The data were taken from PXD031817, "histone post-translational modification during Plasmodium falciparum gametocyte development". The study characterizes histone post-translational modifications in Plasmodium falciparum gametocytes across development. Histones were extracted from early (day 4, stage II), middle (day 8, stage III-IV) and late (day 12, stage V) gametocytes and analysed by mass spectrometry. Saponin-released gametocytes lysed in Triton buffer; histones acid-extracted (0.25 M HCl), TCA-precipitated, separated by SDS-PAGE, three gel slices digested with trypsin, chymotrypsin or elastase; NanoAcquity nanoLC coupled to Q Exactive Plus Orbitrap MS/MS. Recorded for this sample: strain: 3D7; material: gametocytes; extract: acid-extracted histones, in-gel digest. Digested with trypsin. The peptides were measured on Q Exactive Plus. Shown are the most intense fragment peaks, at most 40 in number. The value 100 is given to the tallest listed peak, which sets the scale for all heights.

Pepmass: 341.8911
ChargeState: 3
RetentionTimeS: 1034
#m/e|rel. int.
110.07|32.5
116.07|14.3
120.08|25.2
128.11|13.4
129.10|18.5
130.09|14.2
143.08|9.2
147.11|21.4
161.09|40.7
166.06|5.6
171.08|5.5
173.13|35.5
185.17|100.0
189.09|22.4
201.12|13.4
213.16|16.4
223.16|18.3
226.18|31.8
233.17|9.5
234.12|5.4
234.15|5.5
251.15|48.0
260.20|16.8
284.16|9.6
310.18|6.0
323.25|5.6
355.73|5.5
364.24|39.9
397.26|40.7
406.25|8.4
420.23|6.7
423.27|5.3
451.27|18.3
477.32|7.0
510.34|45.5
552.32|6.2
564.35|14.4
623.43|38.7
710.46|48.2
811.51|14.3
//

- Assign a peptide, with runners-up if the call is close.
  LVTSIIHIK (99%)

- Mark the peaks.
  * 185.17 = a2
* 710.46 = y6
* 251.15 = internal IH
* 510.34 = y4
* 161.09 = internal TS-CO
* 397.26 = y3
* 364.24 = internal IIH
* 623.43 = y5
* 173.13 = internal VT-CO
* 110.07 = immonium H
* 189.09 = internal TS
* 147.11 = y1
* 129.10 = y1-H2O
* 223.16 = internal IH-CO
* 451.27 = internal SIIH
* 260.20 = y2
* 213.16 = b2
* 811.51 = y7
* 130.09 = y1-NH3
* 201.12 = internal VT
* 406.25 = y7++
* 477.32 = internal IIHI
* 355.73 = y6++
* 171.08 = internal TS-H2O

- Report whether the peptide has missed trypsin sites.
  Zero.

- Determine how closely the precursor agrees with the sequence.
  Against the calculated m/z of 341.8902, the error is +2.6 ppm.

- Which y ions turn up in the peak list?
  y1, y2, y3, y4, y5, y6 and y7.